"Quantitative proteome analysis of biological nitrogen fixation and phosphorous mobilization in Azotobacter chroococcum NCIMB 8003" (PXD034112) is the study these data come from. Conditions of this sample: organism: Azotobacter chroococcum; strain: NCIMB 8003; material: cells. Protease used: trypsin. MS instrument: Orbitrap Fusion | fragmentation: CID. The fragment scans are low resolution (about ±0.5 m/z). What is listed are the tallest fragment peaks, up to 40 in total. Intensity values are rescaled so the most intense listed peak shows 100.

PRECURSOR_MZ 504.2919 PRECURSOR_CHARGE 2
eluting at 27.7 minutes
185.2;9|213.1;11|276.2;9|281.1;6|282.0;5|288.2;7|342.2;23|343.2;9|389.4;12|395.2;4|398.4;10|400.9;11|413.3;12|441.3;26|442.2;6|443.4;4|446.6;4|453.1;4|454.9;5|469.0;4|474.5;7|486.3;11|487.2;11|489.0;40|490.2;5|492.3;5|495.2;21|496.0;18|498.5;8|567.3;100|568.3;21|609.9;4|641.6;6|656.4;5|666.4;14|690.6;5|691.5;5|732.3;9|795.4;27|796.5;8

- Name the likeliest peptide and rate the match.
  1. VLEVPGHTR - confident, 99%

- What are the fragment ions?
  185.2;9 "a2"|213.1;11 "b2"|276.2;9 "y2"|281.1;6 "unknown"|282.0;5 "unknown"|288.2;7 "unknown"|342.2;23 "b3"|343.2;9 "unknown"|389.4;12 "y7-H2O++"|395.2;4 "y3-H2O"|398.4;10 "y7++"|400.9;11 "unknown"|413.3;12 "y3"|441.3;26 "b4"|442.2;6 "b4 13C"|443.4;4 "unknown"|446.6;4 "unknown"|453.1;4 "y4-NH3"|454.9;5 "y8++"|469.0;4 "unknown"|474.5;7 "unknown"|486.3;11 "unknown"|487.2;11 "unknown"|489.0;40 "unknown"|490.2;5 "unknown"|492.3;5 "unknown"|495.2;21 "precursor-H2O++"|496.0;18 "unknown"|498.5;8 "unknown"|567.3;100 "y5"|568.3;21 "y5 13C"|609.9;4 "unknown"|641.6;6 "unknown"|656.4;5 "unknown"|666.4;14 "y6"|690.6;5 "unknown"|691.5;5 "unknown"|732.3;9 "b7"|795.4;27 "y7"|796.5;8 "y7 13C"

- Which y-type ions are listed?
  y2, y3, y5, y6, y7 and y8.

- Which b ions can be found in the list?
  b2, b3, b4 and b7.

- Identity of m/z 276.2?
  m/z 276.2 represents y2, namely the last 2 residues (TR), charge 1+.

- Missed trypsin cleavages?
  None present.